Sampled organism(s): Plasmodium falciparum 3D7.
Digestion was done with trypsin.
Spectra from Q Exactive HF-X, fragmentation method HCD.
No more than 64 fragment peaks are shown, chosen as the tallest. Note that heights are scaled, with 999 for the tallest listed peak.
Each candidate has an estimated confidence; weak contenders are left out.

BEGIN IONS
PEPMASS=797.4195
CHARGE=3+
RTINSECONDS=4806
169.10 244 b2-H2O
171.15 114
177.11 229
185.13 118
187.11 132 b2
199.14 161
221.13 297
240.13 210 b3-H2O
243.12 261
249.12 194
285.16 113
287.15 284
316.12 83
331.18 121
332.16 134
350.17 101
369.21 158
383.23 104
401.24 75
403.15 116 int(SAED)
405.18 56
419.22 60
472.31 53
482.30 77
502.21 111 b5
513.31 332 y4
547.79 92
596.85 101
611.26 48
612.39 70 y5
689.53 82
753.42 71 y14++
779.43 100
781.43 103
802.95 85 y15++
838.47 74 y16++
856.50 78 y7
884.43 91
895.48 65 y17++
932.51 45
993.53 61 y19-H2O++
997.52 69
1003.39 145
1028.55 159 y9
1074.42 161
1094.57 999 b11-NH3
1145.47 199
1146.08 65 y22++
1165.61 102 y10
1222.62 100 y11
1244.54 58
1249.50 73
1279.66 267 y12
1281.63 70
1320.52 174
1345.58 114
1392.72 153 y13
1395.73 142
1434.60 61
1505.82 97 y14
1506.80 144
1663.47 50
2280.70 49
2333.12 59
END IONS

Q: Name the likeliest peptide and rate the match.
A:
  VSAEDVNAVILGGHGDLMVPLQR - very strong, 99%

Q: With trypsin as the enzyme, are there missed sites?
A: Missed sites: 0.

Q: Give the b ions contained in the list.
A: b2 and b5.